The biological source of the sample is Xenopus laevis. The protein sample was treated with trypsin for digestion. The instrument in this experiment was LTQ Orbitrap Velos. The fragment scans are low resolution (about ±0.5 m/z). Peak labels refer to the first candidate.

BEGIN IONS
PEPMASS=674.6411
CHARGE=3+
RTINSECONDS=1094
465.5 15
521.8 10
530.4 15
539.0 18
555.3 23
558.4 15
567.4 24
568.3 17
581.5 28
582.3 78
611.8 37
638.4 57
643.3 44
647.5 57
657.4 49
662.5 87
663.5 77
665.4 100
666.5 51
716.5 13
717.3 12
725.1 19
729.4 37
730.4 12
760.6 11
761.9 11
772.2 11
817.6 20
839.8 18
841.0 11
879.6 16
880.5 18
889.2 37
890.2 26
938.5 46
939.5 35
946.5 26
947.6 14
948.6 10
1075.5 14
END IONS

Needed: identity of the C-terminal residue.
It is lysine (K).

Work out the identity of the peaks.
[(539.0, "b(9)²⁺"), (555.3, "y(5)"), (567.4, "b(10)²⁺"), (611.8, "y(11)²⁺"), (638.4, "b(11)-H2O²⁺"), (647.5, "b(11)²⁺"), (662.5, "y(12)²⁺"), (729.4, "y(7)"), (730.4, "y(7) isotope"), (761.9, "y(14)²⁺"), (772.2, "a(7)"), (839.8, "b(15)²⁺"), (889.2, "y(8) or b(16)²⁺"), (938.5, "b(17)²⁺"), (946.5, "y(9)"), (947.6, "y(9) isotope"), (1075.5, "y(10)")]

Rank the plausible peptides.
SM[Oxidation]HQAQTM[Oxidation]EGC[Carbamidomethyl]SSPIVVK - 0.98

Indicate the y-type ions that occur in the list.
y5, y7, y9, y10, y11, y12 and y14.